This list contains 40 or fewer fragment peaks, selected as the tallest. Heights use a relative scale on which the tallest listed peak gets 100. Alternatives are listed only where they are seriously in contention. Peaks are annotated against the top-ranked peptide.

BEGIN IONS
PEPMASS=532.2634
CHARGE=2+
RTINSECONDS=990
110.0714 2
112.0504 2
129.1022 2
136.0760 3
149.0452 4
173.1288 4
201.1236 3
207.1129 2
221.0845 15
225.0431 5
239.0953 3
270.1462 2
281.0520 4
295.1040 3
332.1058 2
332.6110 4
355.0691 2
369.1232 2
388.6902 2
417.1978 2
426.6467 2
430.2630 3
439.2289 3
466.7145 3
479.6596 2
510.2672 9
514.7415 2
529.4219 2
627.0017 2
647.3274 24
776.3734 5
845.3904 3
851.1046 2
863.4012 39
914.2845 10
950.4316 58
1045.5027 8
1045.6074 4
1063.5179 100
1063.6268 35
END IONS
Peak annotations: y3+ 439.2289, y4+ 510.2672, y5+ 647.3274, y6+ 776.3734, y6++ 388.6902, y7+ 863.4012, y8+ 950.4316, b2+ 201.1236, b4+ 417.1978, y7-H2O+ 845.3904, y8-H2O++ 466.7145, b3-H2O+ 270.1462, a2+ 173.1288, parent+ 1063.5179, immonium H 110.0714, immonium Y 136.0760
Matches: {"ISSEHARTY": 0.99}
Calculated monoisotopic mass: 1062.5094 Da | Cleavages seen: 6 of 8 | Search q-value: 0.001 | Neutral mass: 1062.512 Da

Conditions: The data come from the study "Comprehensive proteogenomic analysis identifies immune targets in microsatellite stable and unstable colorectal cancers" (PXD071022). The specimen is from Homo sapiens. Recorded for this sample: material: primary tumor tissue (colon); clinical group: colorectal signet ring cell carcinoma; extract: HLA class I peptides (W6/32 immunoprecipitation). Proteolytic digestion was not part of the sample preparation. The peptides were measured on Orbitrap Ascend.